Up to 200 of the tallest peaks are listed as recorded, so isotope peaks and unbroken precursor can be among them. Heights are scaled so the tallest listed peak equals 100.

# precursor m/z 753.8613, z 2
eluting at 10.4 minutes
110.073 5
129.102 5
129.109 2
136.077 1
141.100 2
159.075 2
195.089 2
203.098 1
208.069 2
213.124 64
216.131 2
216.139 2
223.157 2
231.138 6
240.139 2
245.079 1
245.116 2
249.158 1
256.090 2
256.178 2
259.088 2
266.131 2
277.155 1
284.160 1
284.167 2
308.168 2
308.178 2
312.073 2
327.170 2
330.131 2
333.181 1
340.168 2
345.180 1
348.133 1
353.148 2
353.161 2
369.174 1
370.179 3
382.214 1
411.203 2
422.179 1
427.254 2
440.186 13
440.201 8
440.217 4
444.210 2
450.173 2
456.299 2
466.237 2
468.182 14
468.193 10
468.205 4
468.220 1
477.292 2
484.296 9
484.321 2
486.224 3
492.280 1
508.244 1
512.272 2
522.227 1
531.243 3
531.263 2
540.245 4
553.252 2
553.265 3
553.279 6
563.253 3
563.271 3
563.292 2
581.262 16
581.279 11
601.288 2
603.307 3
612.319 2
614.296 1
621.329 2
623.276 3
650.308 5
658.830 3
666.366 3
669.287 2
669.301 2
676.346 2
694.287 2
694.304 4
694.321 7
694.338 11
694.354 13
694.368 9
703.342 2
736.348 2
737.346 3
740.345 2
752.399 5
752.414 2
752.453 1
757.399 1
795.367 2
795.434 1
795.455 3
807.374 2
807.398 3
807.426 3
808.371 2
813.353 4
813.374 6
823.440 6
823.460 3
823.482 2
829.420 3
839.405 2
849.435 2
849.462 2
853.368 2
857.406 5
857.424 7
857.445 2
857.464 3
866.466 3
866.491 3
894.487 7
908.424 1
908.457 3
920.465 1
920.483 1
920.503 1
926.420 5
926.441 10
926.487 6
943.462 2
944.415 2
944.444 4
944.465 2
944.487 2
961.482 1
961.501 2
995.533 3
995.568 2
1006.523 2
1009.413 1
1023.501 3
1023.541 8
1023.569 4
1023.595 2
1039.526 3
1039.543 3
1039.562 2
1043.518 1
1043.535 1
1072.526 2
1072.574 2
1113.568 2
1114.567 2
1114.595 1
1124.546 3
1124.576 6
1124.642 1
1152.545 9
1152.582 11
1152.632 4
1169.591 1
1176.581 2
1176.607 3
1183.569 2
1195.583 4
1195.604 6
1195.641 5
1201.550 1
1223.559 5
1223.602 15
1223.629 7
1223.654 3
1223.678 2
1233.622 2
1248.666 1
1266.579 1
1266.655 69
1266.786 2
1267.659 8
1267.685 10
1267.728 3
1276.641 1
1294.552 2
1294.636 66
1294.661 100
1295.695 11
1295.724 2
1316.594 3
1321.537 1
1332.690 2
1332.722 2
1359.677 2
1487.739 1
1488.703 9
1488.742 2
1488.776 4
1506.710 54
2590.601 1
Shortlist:
  DSAGHILYSKEDAT | 90%
PTMs: none | Chemical formula: C64H99N17O25 | Monoisotopic mass: 1505.6998 Da | Precursor mass error: +5.5 ppm | Bond coverage: 11 of 13 | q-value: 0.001 | Residues whose order the peaks leave open: D1-A3
Ions assigned: 1506.71 precursor; 581.26 b6; 468.18 b5; 440.19 a5; 694.35 b7; 926.44 y8; 857.42 b8; 694.32 b13++; 110.07 imm(H); 650.31 y6; 944.44 b9; 813.35 y7; 1176.61 y10; 563.27 y5; 1316.59 b12; 563.25 b6-H2O; 829.42 a8; 1039.53 y9; 1183.57 b11-H2O; 676.35 b7-H2O; 839.41 b8-H2O; 450.17 b5-H2O; 1233.62 y11; 601.29 b11++; 1072.53 b10; 256.09 b3-H2O; 908.42 y8-H2O; 136.08 imm(Y)

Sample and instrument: The sample originates from Homo sapiens. Sample details: run type: fraction series; strain: IHW09090; material: HLA-homozygous B lymphoblastoid cells; medium: RPMI with 15% fetal bovine serum and sodium pyruvate; extract: HLA-DQ-bound peptides (SPVL3 antibody affinity eluate); fraction: RP-HPLC fraction 17. The peptides under study were measured in the absence of a protease digestion step. MS instrument: TripleTOF 5600.